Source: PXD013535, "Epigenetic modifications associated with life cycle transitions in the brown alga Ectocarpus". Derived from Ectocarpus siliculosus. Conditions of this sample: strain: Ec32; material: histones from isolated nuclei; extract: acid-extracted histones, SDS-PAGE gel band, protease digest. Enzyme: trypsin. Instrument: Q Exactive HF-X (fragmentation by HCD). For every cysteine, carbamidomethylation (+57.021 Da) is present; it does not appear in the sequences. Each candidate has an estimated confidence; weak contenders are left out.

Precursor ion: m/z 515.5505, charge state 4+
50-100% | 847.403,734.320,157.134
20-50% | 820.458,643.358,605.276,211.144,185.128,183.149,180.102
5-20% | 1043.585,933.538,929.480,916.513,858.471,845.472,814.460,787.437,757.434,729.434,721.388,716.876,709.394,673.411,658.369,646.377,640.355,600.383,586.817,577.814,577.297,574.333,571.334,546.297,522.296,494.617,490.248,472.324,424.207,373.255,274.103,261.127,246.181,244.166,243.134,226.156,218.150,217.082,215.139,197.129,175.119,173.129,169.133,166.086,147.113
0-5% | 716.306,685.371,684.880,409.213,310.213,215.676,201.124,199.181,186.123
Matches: {"ERLDKFGRPFLGATVKPK": "60%"}
Annotation: y1 = 147.113 | y6+++ = 215.139 | y2-H2O = 226.156 | y2 = 244.166
Another precursor seems to contribute: ALLEDDEVK [z=2] - b2 = 185.128 | y2 = 246.181 | y4 = 490.248 | y5 = 605.276 | y6 = 734.320 | y7 = 847.403